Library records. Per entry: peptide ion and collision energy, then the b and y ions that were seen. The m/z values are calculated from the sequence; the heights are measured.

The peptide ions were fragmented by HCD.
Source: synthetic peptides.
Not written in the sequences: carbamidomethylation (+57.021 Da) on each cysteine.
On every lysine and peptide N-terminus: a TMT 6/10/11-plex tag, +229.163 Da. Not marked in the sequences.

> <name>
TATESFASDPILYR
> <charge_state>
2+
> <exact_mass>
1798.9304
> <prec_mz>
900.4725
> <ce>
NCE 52
#mz	Intensity	ion
175.119	999	y(1)+
331.218	749	b(1)+
402.255	470	b(2)+
632.345	400	b(4)+
661.403	350	y(5)+
503.303	310	b(3)+
719.377	310	b(5)+
338.182	230	y(2)+
451.266	90	y(3)+
866.446	70	b(6)+
564.350	30	y(4)+
937.483	30	b(7)+
1139.542	20	b(9)+
1024.515	10	b(8)+

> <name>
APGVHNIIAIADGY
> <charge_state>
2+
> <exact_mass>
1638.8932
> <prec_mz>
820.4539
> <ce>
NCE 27
#mz	Intensity	ion
551.832	999	b(9)++
459.772	360	b(7)++
516.314	360	b(8)++
608.374	350	b(10)++
701.406	280	b(12)++
643.893	170	b(11)++
729.917	110	b(13)++
1031.620	80	b(8)+
918.536	70	b(7)+
805.452	60	b(6)+
609.288	50	y(6)+
1102.657	50	b(9)+
538.251	40	y(5)+
691.409	40	b(5)+
301.207	30	b(1)+
354.130	30	y(3)+
425.167	30	y(4)+
554.350	30	b(4)+
722.372	20	y(7)+
1215.741	20	b(10)+
239.103	10	y(2)+

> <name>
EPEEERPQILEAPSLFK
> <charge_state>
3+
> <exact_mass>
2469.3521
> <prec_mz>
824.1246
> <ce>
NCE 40
#mz	Intensity	ion
359.213	999	b(1)+
376.276	799	y(1)+
820.513	679	y(5)+
523.344	470	y(2)+
1056.581	390	y(16)++
790.412	340	b(11)++
714.351	300	b(4)+
891.550	300	y(6)+
585.308	250	b(3)+
723.460	200	y(4)+
843.393	170	b(5)+
636.428	160	y(3)+
917.973	150	b(14)++
879.012	140	y(13)++
825.930	130	b(12)++
1020.593	130	y(7)+
1133.677	120	y(8)+
500.251	100	b(6)++
1471.872	100	y(11)+
725.891	90	b(10)++
1579.817	90	b(11)+
943.533	70	y(14)++
456.266	60	b(2)+
612.807	60	b(8)++
669.349	60	b(9)++
814.490	60	y(12)++
974.515	60	b(15)++
999.494	60	b(6)+
874.457	50	b(13)++
1048.049	50	b(16)++
1246.761	40	y(9)+
1650.854	40	b(12)+
410.760	30	y(5)++
736.440	30	y(11)++
548.777	20	b(7)++

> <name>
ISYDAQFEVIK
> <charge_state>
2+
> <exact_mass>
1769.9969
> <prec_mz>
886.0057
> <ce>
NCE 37
#mz	Intensity	ion
708.377	999	b(4)+
376.276	959	y(1)+
343.254	579	b(1)+
489.360	539	y(2)+
907.472	480	b(6)+
1183.583	420	b(8)+
430.286	380	b(2)+
588.428	360	y(3)+
779.414	290	b(5)+
864.539	280	y(5)+
1063.635	250	y(7)+
1282.652	220	b(9)+
717.471	210	y(4)+
1054.541	190	b(7)+
1428.757	150	y(10)+
593.350	130	b(3)+
992.598	90	y(6)+
1395.736	90	b(10)+
1178.662	80	y(8)+
1341.725	40	y(9)+

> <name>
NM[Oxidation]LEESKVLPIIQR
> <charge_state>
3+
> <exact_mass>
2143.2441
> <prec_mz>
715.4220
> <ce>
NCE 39
#mz	Intensity	ion
175.119	999	y(1)+
626.398	845	y(5)+
641.924	538	y(9)++
344.213	461	b(1)+
703.392	461	b(8)++
706.445	384	y(10)++
739.482	384	y(6)+
759.934	384	b(9)++
653.857	307	b(7)++
827.509	307	y(12)++
598.408	230	y(8)++
770.967	230	y(11)++
838.551	230	y(7)+
303.178	154	y(2)+
416.262	154	y(3)+
865.002	154	b(11)++
491.249	77	b(2)+

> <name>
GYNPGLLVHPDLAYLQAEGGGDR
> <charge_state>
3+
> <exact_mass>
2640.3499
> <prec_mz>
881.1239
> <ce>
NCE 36
#mz	Intensity	ion
1461.697	999	y(14)+
831.456	909	b(6)+
944.540	879	b(7)+
1043.609	819	b(8)+
718.372	549	b(5)+
564.298	390	b(3)+
1249.617	270	y(12)+
461.210	220	y(5)+
902.433	220	y(9)+
1065.496	220	y(10)+
696.877	200	b(11)++
1136.533	200	y(11)+
175.119	180	y(1)+
788.938	130	b(13)++
789.349	130	y(8)+
590.837	120	b(9)++
1364.644	120	y(13)+
1598.756	120	y(15)+
661.290	100	y(7)+
1180.668	100	b(9)+
870.470	90	b(14)++
753.419	80	b(12)++
799.882	70	y(15)++
450.255	60	b(2)+
590.253	50	y(6)+
287.192	20	b(1)+
731.352	20	y(14)++
927.012	20	b(15)++
1026.559	20	b(17)++
1039.537	20	y(20)++
1697.824	20	y(16)+

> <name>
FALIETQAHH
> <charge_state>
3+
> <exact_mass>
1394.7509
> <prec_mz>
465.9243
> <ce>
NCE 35
#mz	Intensity	ion
561.360	999	b(3)+
448.276	689	b(2)+
156.077	220	y(1)+
674.444	200	b(4)+
593.279	150	y(5)+
377.239	130	b(1)+
293.136	100	y(2)+
364.173	100	y(3)+
722.322	100	y(6)+
803.486	50	b(5)+
492.231	40	y(4)+
297.143	20	y(5)++
835.406	20	y(7)+

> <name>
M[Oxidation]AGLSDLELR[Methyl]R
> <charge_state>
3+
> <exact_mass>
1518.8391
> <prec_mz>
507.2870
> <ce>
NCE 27
#mz	Intensity	ion
350.727	999	y(5)++
229.664	250	y(3)++
175.119	190	y(1)+
820.407	130	b(6)+
572.328	70	y(10)++
505.264	60	b(3)+
673.371	50	b(10)++
408.240	30	y(6)++
618.348	30	b(4)+
377.206	20	b(1)+
448.243	20	b(2)+
458.320	20	y(3)+
536.809	20	y(9)++
587.362	20	y(4)+
1062.534	20	b(8)+
294.185	10	y(4)++
451.756	10	y(7)++

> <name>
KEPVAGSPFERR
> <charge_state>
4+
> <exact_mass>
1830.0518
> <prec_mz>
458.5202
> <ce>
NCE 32
#mz	Intensity	ion
558.301	999	y(10)++
358.739	729	b(2)++
564.345	659	b(7)++
166.114	649	y(2)++
520.829	589	b(6)++
456.800	420	b(4)++
175.119	280	y(1)+
352.696	280	y(5)++
552.987	280	b(11)+++
492.318	240	b(5)++
750.927	200	b(10)++
407.265	150	b(3)++
460.241	140	y(8)++
294.218	110	b(1)++
686.405	80	b(9)++
331.220	70	y(2)+
622.823	70	y(11)++
704.384	70	y(5)+
509.775	60	y(9)++
607.331	60	y(4)+
396.212	50	y(6)++
424.722	40	y(7)++
230.635	30	y(3)++
716.471	30	b(2)+
919.474	30	y(8)+
848.437	20	y(7)+
304.169	10	y(4)++
372.537	10	y(10)+++
587.428	10	b(1)+
612.871	10	b(8)++
1127.682	10	b(7)+

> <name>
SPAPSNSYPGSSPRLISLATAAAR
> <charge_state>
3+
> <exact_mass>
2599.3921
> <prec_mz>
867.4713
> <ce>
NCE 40
#mz	Intensity	ion
175.119	999	y(1)+
317.202	999	b(1)+
485.292	959	b(3)+
1142.606	769	y(23)++
784.449	589	y(16)++
1058.561	569	y(21)++
760.431	360	y(8)+
870.452	340	b(7)+
1033.515	310	b(8)+
873.515	270	y(9)+
620.380	230	y(12)++
986.599	220	y(10)+
1213.647	200	b(23)++
1094.079	190	y(22)++
865.981	170	y(17)++
1010.035	170	y(20)++
560.315	160	y(6)+
783.420	160	b(6)+
909.497	160	y(18)++
1056.568	160	b(19)++
669.377	130	b(5)+
966.518	120	y(19)++
388.230	100	y(4)+
1107.092	100	b(20)++
673.399	90	y(7)+
489.278	80	y(5)+
707.412	80	y(14)++
964.507	80	b(17)++
246.156	70	y(2)+

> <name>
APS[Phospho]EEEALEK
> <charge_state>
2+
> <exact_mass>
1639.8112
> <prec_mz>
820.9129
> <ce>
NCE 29
#mz	Intensity	ion
301.207	999	b(1)+
376.276	280	y(1)+
505.318	170	y(2)+
689.440	140	y(4)+
618.402	100	y(3)+
947.525	90	y(6)+
818.482	80	y(5)+
1076.567	70	y(7)+
398.260	30	b(2)+
670.813	20	y(9)++
823.344	20	b(5)+
952.386	20	b(6)+
1023.423	20	b(7)+
1340.618	20	y(9)+